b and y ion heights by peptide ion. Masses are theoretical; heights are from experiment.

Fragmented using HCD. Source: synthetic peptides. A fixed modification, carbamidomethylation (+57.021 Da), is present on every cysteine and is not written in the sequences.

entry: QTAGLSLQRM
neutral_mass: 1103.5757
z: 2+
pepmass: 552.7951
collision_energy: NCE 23
# mz | Relative | label
150.058 | 4 | y(1)
230.114 | 19 | b(2)
301.151 | 5 | b(3)
306.159 | 12 | y(2)
358.172 | 2 | b(4)
374.213 | 2 | y(6)++
402.723 | 4 | y(7)++
434.218 | 20 | y(3)
438.242 | 10 | y(8)++
471.256 | 7 | b(5)
478.270 | 8 | b(9)++
488.766 | 3 | y(9)++
547.302 | 29 | y(4)
634.334 | 100 | y(5)
747.418 | 10 | y(6)
804.440 | 28 | y(7)
875.477 | 39 | y(8)
976.524 | 4 | y(9)
END

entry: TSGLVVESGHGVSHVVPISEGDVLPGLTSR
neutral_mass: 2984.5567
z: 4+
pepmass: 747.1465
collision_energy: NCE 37
# mz | Relative | label
175.119 | 5 | y(1)
189.087 | 6 | b(2)
246.108 | 7 | b(3)
262.151 | 2 | y(2)
315.682 | 29 | y(6)++
359.193 | 8 | b(4)
363.199 | 5 | y(3)
372.224 | 2 | y(7)++
458.261 | 6 | b(5)
476.283 | 5 | y(4)
484.246 | 1 | b(10)++
533.304 | 21 | y(5)
557.329 | 1 | b(6)
630.357 | 100 | y(6)
674.336 | 7 | b(14)++
723.870 | 5 | b(15)++
743.441 | 12 | y(7)
773.404 | 7 | b(8)
842.509 | 3 | y(8)
878.473 | 1 | b(18)++
1014.558 | 2 | y(10)
1072.535 | 4 | b(22)++
1123.574 | 2 | b(12)
1210.606 | 1 | b(13)
1230.632 | 2 | y(12)
1347.665 | 2 | b(14)
1446.734 | 4 | b(15)
1545.802 | 10 | b(16)
END

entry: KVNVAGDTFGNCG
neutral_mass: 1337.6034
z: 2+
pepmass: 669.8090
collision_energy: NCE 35
# mz | Relative | label
228.171 | 6 | b(2)
236.070 | 100 | y(2)
342.214 | 9 | b(3)
350.113 | 9 | y(3)
407.134 | 4 | y(4)
441.282 | 19 | b(4)
512.319 | 18 | b(5)
554.203 | 3 | y(5)
569.341 | 7 | b(6)
632.293 | 3 | b(12)++
655.250 | 1 | y(6)
684.367 | 19 | b(7)
785.415 | 24 | b(8)
932.484 | 9 | b(9)
989.505 | 9 | b(10)
1103.548 | 12 | b(11)
END

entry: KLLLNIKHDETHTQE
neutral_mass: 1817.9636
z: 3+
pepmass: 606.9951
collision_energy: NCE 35
# mz | Relative | label
148.060 | 85 | y(1)
242.186 | 69 | b(2)
276.119 | 54 | y(2)
355.270 | 46 | b(3)
377.167 | 54 | y(3)
468.354 | 31 | b(4)
498.704 | 54 | y(8)++
514.226 | 54 | y(4)
562.752 | 15 | y(9)++
582.397 | 23 | b(5)
615.273 | 31 | y(5)
619.294 | 8 | y(10)++
676.315 | 38 | y(11)++
695.481 | 31 | b(6)
721.909 | 23 | b(12)++
732.857 | 54 | y(12)++
744.316 | 15 | y(6)
772.433 | 46 | b(13)++
789.400 | 100 | y(13)++
823.576 | 15 | b(7)
845.942 | 69 | y(14)++
859.343 | 46 | y(7)
996.402 | 92 | y(8)
1124.497 | 38 | y(9)
1351.624 | 8 | y(11)
END

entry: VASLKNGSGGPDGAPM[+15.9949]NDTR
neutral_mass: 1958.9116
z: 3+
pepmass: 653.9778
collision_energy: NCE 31
# mz | Relative | label
171.113 | 25 | b(2)
175.119 | 4 | y(1)
258.145 | 9 | b(3)
276.167 | 37 | y(2)
326.640 | 1 | y(5)++
371.229 | 3 | b(4)
375.166 | 60 | y(6)++
391.194 | 2 | y(3)
410.685 | 2 | y(7)++
505.237 | 6 | y(4)
542.275 | 3 | b(12)++
545.235 | 11 | y(10)++
570.786 | 4 | b(13)++
573.746 | 2 | y(11)++
613.367 | 3 | b(6)
652.272 | 6 | y(5)
670.388 | 2 | b(7)
731.305 | 2 | y(15)++
749.325 | 100 | y(6)
757.420 | 3 | b(8)
795.352 | 6 | y(16)++
814.442 | 3 | b(9)
820.362 | 7 | y(7)
851.894 | 3 | y(17)++
871.463 | 11 | b(10)
877.383 | 16 | y(8)
895.410 | 13 | y(18)++
930.929 | 8 | y(19)++
992.410 | 8 | y(9)
1083.543 | 2 | b(12)
1089.463 | 4 | y(10)
1140.564 | 4 | b(13)
1146.484 | 2 | y(11)
1211.601 | 4 | b(14)
1461.602 | 2 | y(15)
END

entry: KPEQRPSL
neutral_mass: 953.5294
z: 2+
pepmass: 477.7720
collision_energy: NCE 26
# mz | Relative | label
226.155 | 12 | b(2)
316.187 | 5 | y(3)
355.198 | 3 | b(3)
412.225 | 3 | b(7)++
413.725 | 46 | y(7)++
472.288 | 2 | y(4)
600.346 | 13 | y(5)
639.357 | 4 | b(5)
729.389 | 23 | y(6)
826.442 | 100 | y(7)
END

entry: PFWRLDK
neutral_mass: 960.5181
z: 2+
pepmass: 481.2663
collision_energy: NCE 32
# mz | Relative | label
147.113 | 13 | y(1)
245.128 | 20 | b(2)
262.140 | 5 | y(2)
294.158 | 2 | b(4)++
359.206 | 1 | y(5)++
375.224 | 3 | y(3)
408.214 | 11 | b(6)++
432.740 | 10 | y(6)++
531.325 | 9 | y(4)
587.309 | 6 | b(4)
700.393 | 12 | b(5)
717.404 | 100 | y(5)
815.420 | 19 | b(6)
864.473 | 97 | y(6)
END

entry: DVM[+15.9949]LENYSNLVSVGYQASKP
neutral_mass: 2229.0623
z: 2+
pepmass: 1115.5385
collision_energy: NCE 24
# mz | Relative | label
244.166 | 17 | y(2)
331.198 | 15 | y(3)
362.138 | 37 | b(3)
402.235 | 18 | y(4)
475.222 | 19 | b(4)
530.293 | 17 | y(5)
604.265 | 22 | b(5)
693.357 | 11 | y(6)
718.308 | 10 | b(6)
750.378 | 97 | y(7)
849.446 | 20 | y(8)
881.371 | 31 | b(7)
936.479 | 100 | y(9)
968.403 | 6 | b(8)
1008.491 | 5 | y(18)++
1035.547 | 28 | y(10)
1148.631 | 11 | y(11)
1195.530 | 31 | b(10)
1262.674 | 11 | y(12)
1294.598 | 28 | b(11)
1349.706 | 20 | y(13)
END

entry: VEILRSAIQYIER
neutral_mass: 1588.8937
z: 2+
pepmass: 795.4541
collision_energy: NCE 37
# mz | Relative | label
175.119 | 100 | y(1)
229.118 | 89 | b(2)
304.162 | 11 | y(2)
342.202 | 33 | b(3)
417.246 | 6 | y(3)
505.803 | 6 | b(9)++
580.309 | 11 | y(4)
611.388 | 17 | b(5)
624.857 | 6 | y(10)++
681.399 | 67 | y(11)++
708.367 | 17 | y(5)
769.457 | 11 | b(7)
821.452 | 17 | y(6)
882.541 | 28 | b(8)
892.489 | 22 | y(7)
979.521 | 72 | y(8)
1010.599 | 44 | b(9)
1173.663 | 28 | b(10)
1286.747 | 6 | b(11)
1415.789 | 22 | b(12)
END

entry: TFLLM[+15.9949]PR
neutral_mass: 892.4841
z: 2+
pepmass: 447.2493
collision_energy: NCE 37
# mz | Relative | label
175.119 | 68 | y(1)
249.123 | 82 | b(2)
272.172 | 50 | y(2)
362.207 | 7 | b(3)
419.207 | 39 | y(3)
532.291 | 100 | y(4)
645.375 | 93 | y(5)
792.444 | 7 | y(6)
END